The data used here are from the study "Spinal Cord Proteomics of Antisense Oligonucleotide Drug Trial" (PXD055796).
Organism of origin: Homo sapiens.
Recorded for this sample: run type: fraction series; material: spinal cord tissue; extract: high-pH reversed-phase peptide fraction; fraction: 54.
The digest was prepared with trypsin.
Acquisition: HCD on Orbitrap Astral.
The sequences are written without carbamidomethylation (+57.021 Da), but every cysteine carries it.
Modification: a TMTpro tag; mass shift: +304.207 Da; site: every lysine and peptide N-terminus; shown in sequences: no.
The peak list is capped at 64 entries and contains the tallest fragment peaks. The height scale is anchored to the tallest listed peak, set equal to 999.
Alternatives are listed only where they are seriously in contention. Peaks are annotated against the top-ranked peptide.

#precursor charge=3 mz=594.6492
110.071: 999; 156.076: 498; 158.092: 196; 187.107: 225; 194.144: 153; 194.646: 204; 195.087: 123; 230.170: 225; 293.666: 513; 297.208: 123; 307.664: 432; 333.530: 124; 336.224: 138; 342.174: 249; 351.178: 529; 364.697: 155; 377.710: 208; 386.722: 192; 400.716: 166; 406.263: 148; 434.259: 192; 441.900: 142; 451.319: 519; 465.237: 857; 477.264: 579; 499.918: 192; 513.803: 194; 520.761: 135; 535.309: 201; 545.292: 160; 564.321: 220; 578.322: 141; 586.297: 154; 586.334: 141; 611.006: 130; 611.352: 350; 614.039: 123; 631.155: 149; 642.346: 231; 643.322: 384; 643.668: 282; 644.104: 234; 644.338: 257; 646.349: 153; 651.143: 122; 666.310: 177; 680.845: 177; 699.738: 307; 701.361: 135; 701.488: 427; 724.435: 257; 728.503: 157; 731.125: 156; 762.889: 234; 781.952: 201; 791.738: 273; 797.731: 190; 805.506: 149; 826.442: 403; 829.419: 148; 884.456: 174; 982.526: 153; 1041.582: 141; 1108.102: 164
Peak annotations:
H immonium	110.071
b3^2	307.664
b4-18^2	342.174
b4^2	351.178
b5^2	400.716
y1	451.319
b6^2	465.237
b2	477.264
b7-18^2	520.761
b8^2	586.297
a3	586.334
y2	611.352
y8-18^2	644.338
b9^2	666.310
b4	701.361
y3	724.435
y5	982.526
Peptide: DGHSVEELCK (confidence 0.99)
Mods: only the fixed ones
Intensity explained: 38%
Cleavages seen: 8 of 9
Protein match: Transketolase (TKT, P29401)
Protein's organism: Homo sapiens
Termini: one end was not made by the enzyme
Order not shown by the fragments: D1-G2